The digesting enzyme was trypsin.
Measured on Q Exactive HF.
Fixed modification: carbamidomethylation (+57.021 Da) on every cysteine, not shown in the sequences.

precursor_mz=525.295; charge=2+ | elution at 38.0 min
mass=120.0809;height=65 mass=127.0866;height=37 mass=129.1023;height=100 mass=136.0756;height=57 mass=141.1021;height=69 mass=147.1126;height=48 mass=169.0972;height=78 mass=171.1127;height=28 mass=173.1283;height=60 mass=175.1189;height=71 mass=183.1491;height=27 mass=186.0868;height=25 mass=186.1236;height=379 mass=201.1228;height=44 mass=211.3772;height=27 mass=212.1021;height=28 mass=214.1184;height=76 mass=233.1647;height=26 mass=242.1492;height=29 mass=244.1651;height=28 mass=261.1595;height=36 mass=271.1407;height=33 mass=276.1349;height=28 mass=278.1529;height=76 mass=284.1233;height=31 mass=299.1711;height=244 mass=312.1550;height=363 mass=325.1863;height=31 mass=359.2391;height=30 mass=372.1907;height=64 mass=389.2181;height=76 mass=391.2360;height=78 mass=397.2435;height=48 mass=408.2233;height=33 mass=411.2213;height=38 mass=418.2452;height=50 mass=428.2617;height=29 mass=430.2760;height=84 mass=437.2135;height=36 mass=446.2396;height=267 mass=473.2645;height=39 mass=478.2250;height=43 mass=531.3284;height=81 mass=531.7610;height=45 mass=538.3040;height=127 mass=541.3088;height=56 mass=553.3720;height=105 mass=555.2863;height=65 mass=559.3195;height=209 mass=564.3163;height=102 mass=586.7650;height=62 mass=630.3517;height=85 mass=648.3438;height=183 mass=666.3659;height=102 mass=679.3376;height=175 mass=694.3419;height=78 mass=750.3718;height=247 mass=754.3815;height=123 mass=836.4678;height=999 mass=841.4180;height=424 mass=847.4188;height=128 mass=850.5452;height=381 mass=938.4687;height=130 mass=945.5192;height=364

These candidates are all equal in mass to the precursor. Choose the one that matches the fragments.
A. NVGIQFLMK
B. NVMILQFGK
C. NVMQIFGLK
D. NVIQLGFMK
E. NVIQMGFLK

NVGIQFLMK, candidate A. The b and y ion matches total 8 for A, 3 for B, 3 for C, 4 for D and 3 for E.

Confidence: 99%
Explained peaks: [(147.1126, "y1"), (278.1529, "y2"), (391.2360, "y3"), (538.3040, "y4"), (666.3659, "y5"), (836.4678, "y7"), (214.1184, "b2"), (271.1407, "b3"), (129.1023, "y1-H2O"), (186.1236, "a2"), (299.1711, "GIQ internal"), (389.2181, "IQF internal"), (446.2396, "GIQF internal"), (120.0809, "imm. F")]